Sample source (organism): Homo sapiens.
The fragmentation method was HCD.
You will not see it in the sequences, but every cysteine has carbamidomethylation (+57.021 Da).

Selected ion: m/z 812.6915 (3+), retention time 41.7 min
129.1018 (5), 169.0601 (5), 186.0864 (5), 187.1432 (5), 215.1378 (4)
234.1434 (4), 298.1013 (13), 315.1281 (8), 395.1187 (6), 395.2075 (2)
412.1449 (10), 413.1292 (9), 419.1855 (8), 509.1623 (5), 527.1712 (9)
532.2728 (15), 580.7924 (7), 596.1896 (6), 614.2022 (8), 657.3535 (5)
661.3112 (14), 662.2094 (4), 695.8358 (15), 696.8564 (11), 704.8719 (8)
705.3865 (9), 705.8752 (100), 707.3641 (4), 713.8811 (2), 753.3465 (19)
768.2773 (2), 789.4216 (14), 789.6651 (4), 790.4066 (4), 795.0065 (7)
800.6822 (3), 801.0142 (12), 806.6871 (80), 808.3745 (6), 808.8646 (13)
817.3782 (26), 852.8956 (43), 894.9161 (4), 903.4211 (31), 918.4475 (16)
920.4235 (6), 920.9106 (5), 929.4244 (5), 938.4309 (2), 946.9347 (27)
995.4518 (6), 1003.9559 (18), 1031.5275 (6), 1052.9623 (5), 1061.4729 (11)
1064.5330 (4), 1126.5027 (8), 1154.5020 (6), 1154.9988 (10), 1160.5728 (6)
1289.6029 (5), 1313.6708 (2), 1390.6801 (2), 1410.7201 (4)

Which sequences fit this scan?
QGEDNSTAQDTEELEKEIRED - 99%

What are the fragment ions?
- b2-NH3, 169.06
- b2, 186.09
- b3-NH3, 298.10
- b3, 315.13
- y6 2+, 395.21
- b4-H2O, 412.14
- b4-NH3, 413.13
- y3, 419.19
- b5-NH3, 527.17
- y4, 532.27
- y9 2+, 580.79
- b6-NH3, 614.20
- y5, 661.31
- y11 2+, 695.84
- y12 2+, 753.35
- prec-H2O 3+, 806.69
- y13-H2O 2+, 808.37
- y13-NH3 2+, 808.86
- y13 2+, 817.38
- y14 2+, 852.90
- y15 2+, 903.42
- y7, 918.45
- y16-NH3 2+, 938.43
- y16 2+, 946.93
- y17-NH3 2+, 995.45
- y17 2+, 1003.96
- y8, 1031.53
- y18-NH3 2+, 1052.96
- y18 2+, 1061.47
- y20 2+, 1154.50
- y20 2+ isotope, 1155.00
- y9, 1160.57
- y10, 1289.60

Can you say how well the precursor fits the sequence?
That is an error of -1.9 ppm, since the calculated m/z is 812.6930.

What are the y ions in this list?
y3, y4, y5, y6, y7, y8, y9, y10, y11, y12, y13, y14, y15, y16, y17, y18 and y20.

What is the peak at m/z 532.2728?
The annotation at m/z 532.2728 is y4, which stands for the last 4 residues (IRED), charge 1+.

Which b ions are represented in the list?
b2 and b3.